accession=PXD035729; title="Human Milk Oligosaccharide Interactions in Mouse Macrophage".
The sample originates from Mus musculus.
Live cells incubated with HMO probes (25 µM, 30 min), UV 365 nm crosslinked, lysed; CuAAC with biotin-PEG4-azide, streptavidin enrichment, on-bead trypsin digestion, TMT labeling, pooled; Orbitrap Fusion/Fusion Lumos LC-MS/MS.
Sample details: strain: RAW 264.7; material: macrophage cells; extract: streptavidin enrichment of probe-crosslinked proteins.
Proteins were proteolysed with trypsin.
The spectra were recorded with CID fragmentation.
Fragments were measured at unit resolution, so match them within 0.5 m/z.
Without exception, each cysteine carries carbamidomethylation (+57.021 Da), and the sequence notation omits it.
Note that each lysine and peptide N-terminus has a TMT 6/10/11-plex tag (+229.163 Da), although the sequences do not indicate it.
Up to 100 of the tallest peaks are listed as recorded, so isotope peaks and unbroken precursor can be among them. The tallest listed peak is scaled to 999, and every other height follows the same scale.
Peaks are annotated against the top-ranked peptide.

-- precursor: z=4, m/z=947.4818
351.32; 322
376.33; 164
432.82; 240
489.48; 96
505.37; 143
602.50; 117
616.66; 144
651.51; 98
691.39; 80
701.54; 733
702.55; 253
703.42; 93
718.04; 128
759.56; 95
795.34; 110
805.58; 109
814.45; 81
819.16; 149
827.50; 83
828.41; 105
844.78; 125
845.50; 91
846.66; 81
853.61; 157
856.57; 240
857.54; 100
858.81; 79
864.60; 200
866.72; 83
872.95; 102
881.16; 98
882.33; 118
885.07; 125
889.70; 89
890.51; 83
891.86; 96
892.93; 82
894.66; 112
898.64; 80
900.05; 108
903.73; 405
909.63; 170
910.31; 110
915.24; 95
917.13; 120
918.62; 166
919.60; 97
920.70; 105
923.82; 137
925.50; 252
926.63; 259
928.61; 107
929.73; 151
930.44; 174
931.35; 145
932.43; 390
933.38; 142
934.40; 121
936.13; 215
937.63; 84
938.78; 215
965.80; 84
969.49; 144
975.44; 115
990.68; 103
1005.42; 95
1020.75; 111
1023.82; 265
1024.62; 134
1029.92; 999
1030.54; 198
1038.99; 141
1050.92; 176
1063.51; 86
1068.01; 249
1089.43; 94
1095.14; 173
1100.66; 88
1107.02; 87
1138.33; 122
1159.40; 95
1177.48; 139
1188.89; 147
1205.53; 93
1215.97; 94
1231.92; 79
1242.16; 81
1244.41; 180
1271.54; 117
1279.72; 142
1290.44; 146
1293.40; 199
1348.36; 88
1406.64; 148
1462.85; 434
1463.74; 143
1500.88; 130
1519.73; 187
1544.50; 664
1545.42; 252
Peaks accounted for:
376.33,y1
505.37,y2
701.54,y4
351.32,y4(2+)
864.60,y5
718.04,y10(2+)
856.57,y13(2+)
691.39,b5
844.78,b15(2+)
1205.53,b22(2+)
1029.92,b18-H2O(2+)
702.55,y4 13C
Suggested sequence: AFAGDIANQLATDAVQIFGGYGFNTEYPVEK + a sodium ion in place of a proton (+21.982 Da) (site open) (prob. 0.40)